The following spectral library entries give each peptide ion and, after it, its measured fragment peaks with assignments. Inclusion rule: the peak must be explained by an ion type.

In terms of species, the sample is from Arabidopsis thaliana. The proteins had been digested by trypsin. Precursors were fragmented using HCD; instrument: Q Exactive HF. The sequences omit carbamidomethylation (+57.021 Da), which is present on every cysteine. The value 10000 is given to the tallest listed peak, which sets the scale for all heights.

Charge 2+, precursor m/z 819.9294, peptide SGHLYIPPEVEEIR
1357.736[814] "y11"
1244.652[1876] "y10"
1081.588[1791] "y9"
968.504[10000] "y8"
810.922[208] "precursor-H2O^2"
671.352[4358] "b6"
653.341[364] "b6-H2O"
645.357[204] "y5"
643.358[1107] "a6"
558.268[4592] "b5"
530.270[850] "a5"
527.300[196] "internal HLYI"
414.210[218] "internal HLY"
395.205[3337] "b4"
367.209[845] "a4"
288.202[641] "y2"
282.119[4155] "b3"
264.110[248] "b3-H2O"
251.150[585] "internal HL"
243.132[147] "internal EI"
175.119[349] "y1"
136.076[908] "imm(Y)"
110.072[941] "imm(H)"
Reliability: 99%

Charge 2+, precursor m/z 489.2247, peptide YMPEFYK
683.342[8511] "y5"
586.287[549] "y4"
537.234[478] "internal PEFY"
457.243[2361] "y3"
374.170[2057] "internal PEF"
342.173[1168] "y5^2"
310.178[664] "y2"
295.111[343] "b2"
267.116[7960] "a2"
227.102[2142] "internal PE"
147.113[1622] "y1"
136.076[10000] "imm(Y)"
130.087[1308] "y1-NH3"
129.102[2370] "y1-H2O"
120.081[2715] "imm(F)"
104.053[483] "imm(M)"
102.055[500] "imm(E)"
Reliability: 99%

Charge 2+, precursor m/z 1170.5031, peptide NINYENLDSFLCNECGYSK
1835.743[1938] "y15"
1706.710[3059] "y14"
1592.661[1091] "y13"
1479.576[6353] "y12"
1364.548[4050] "y11"
1277.525[3035] "y10"
1130.461[5830] "y9"
1017.373[6665] "y8"
861.407[2686] "b7"
857.338[2942] "y7"
844.375[2179] "b7-NH3"
743.297[1091] "y6"
731.304[856] "b6-NH3"
634.284[3997] "b5"
617.253[912] "b5-NH3"
614.258[4946] "y5"
505.242[4263] "b4"
477.245[657] "a4"
454.230[4324] "y4"
407.155[2527] "internal NYE"
342.177[7510] "b3"
278.113[3831] "internal NY"
250.118[2576] "internal NY-CO"
234.145[3975] "y2"
228.134[10000] "b2"
200.139[7871] "a2"
147.112[1211] "y1"
136.076[2294] "imm(Y)"
129.102[667] "y1-H2O"
Reliability: 99%

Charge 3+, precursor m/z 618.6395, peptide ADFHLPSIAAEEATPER
1152.553[671] "b11"
1023.517[2255] "b10"
973.463[763] "y9"
952.497[3446] "b9"
902.416[2937] "y8"
881.448[3477] "b8"
863.435[1818] "b8-H2O"
831.381[5091] "y7"
813.370[1644] "y7-H2O"
768.363[2486] "b7"
750.352[888] "b7-H2O"
702.342[9448] "y6"
684.335[921] "y6-H2O"
584.283[7435] "b5"
573.299[10000] "y5"
556.282[1818] "y5-NH3"
555.284[916] "y5-H2O"
512.263[1595] "b10^2"
502.262[8818] "y4"
476.746[2441] "b9^2"
471.199[2894] "b4"
441.224[500] "b8^2"
401.215[8804] "y3"
384.185[1542] "y3-NH3"
330.129[657] "internal AEE"
312.118[570] "internal AEE-H2O"
272.125[662] "internal AAE"
259.092[3631] "internal EE"
241.081[1783] "internal EE-H2O"
231.096[612] "internal EE-CO"
201.123[1644] "internal SI"
201.088[3770] "internal AE"
175.120[2639] "y1"
173.128[1950] "internal SI-CO"
173.092[2287] "internal AT"
143.081[1828] "internal AA"
120.081[2565] "imm(F)"
110.071[2109] "imm(H)"
102.055[2779] "imm(E)"
Reliability: 99%